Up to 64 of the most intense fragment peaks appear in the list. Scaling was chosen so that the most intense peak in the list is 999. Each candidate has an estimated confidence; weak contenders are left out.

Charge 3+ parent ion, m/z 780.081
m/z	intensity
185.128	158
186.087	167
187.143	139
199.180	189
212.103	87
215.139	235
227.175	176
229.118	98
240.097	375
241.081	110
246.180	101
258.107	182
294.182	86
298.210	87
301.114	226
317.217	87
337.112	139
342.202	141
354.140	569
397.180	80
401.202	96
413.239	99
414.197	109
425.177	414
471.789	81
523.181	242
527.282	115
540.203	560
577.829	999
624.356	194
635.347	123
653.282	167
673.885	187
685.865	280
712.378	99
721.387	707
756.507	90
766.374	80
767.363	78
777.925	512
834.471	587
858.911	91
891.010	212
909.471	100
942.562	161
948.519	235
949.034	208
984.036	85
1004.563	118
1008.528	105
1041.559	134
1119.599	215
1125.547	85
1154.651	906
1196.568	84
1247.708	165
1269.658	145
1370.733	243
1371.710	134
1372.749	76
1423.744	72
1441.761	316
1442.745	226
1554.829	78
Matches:
* EQNADILIATDPDADRLGIAVK | 99%
Modifications: none | Elemental formula: C100H168N28O36 | Calculated monoisotopic mass: 2337.2176 Da | Explained intensity: 75% | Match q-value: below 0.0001 | Source protein: Phosphoglucomutase (BATR1942_02255, A0ABN3Z9K5) | Residues: 293-314 | Species: Bacillus atrophaeus | Precursor neutral mass: 2337.221 Da
Ion assignments: 185.128 -> int. IA; 186.087 -> int. NA; 199.180 -> int. IL-CO; 227.175 -> int. IL; 229.118 -> int. DI; 240.097 -> b2-H2O; 241.081 -> b2-NH3; 246.180 -> y2; 258.107 -> b2; 298.210 -> int. LIA; 301.114 -> int. NAD; 317.217 -> y3; 342.202 -> int. DIL; 354.140 -> b3-H2O; 401.202 -> int. IATD; 413.239 -> int. ADIL; 414.197 -> int. NADI; 425.177 -> b4-H2O; 471.789 -> y9++; 540.203 -> b5-H2O; 577.829 -> y11++; 635.347 -> y12++; 653.282 -> b6-H2O; 685.865 -> y13++; 712.378 -> y14-H2O++; 721.387 -> y14++; 756.507 -> y7; 766.374 -> b7-H2O; 767.363 -> b7-NH3; 777.925 -> y15++; 834.471 -> y16++; 891.010 -> y17++; 942.562 -> y9; 948.519 -> y18++; 984.036 -> y19++; 1154.651 -> y11; 1370.733 -> y13; 1423.744 -> y14-H2O; 1441.761 -> y14; 1554.829 -> y15

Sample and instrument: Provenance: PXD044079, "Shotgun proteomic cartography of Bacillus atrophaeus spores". Taxonomy: Bacillus atrophaeus ATCC 9372. Experimental condition: strain: ATCC 9372; material: spores; extract: SDS-PAGE single band, trypsin digest. Proteolysis: trypsin. Instrument for these spectra: Q Exactive HF.